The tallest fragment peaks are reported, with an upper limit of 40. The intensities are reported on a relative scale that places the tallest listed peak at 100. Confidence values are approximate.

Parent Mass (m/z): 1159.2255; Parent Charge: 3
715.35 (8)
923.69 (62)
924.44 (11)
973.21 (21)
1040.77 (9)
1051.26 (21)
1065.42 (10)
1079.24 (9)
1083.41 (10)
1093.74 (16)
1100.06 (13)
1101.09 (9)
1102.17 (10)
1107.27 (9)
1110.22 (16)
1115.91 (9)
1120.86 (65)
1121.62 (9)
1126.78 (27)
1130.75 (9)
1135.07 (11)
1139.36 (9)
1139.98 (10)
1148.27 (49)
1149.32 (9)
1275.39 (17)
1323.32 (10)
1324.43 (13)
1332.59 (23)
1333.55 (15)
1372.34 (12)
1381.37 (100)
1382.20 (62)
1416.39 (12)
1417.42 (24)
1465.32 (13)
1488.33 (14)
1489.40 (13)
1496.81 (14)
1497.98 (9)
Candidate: LQELC[Carbamidomethyl]APDSS[Phospho]PPGVVPVLSAHSPSVGSEYFIR
Match confidence: likely
Other possibilities: LQELC[Carbamidomethyl]APDS[Phospho]SPPGVVPVLSAHSPSVGSEYFIR - long shot
Same sequence; the site is what is uncertain.
Protein: Serine/threonine-protein kinase LMTK1 (Aatk, Q80YE4)
Residues: 507-538
Peak assignments (top candidate):
y17++: 923.69
y18++ +V: 973.21
y20++ +GV: 1051.26
y21++ +P: 1100.06
y22++ +P: 1148.27
y24++ +SS[Phospho]: 1275.39
y26++ +PD: 1381.37
y28++ +C[Carbamidomethyl]A: 1496.81
b6: 715.35
y26-H2O++: 1372.34
b10-H3PO4: 1083.41
y25++ or y26-H3PO4++: 1332.59
parent-H3PO4+++: 1126.78

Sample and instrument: The sample derives from Mus musculus. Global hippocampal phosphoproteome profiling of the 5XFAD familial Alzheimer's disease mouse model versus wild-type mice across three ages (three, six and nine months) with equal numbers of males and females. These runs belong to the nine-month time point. Conditions of this sample: material: hippocampus; time: 9 months of age; extract: TiO2-enriched phosphopeptides. Protease: trypsin. Acquisition: CID on LTQ Orbitrap Elite. Low-resolution MS/MS; allow 0.5 m/z on fragment masses.